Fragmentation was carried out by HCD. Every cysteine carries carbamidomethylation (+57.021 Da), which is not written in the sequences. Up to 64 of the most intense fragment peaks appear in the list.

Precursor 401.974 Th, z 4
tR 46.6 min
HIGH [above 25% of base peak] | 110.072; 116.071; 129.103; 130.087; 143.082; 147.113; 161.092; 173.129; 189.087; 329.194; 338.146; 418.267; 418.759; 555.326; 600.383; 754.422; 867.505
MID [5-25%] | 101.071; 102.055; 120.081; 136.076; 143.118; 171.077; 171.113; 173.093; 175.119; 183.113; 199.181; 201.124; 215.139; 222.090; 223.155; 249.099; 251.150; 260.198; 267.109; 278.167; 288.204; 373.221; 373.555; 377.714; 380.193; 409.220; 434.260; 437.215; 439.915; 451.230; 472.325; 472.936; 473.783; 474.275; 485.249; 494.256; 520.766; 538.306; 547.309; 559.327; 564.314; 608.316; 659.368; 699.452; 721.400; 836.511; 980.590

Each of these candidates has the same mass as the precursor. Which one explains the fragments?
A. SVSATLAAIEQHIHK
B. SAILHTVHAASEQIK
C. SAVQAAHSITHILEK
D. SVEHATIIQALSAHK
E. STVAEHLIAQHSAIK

Answer: E (STVAEHLIAQHSAIK).

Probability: 0.99
What each peak is: 110.07 is imm(H), 161.09 is a2+, 129.10 is y1-H2O+, 147.11 is y1+, 189.09 is b2+, 130.09 is y1-NH3+, 338.15 is internal-AEH, 754.42 is y7+, 555.33 is y5+, 867.51 is y8+, 418.27 is y4+, 451.23 is internal-AEHL, 659.37 is y12++, 559.33 is y10++, 439.92 is y12+++, 377.71 is y7++, 980.59 is y9+, 260.20 is y2+, 373.56 is y10+++ 13C, 409.22 is internal-HSAI, 171.08 is b2-H2O+, 101.07 is imm(Q), 373.22 is y10+++, 434.26 is y8++, 278.17 is y5++, 380.19 is internal-EHL, 201.12 is y4-NH3++, 472.94 is y13+++, 437.22 is internal-VAEH, 102.06 is imm(E)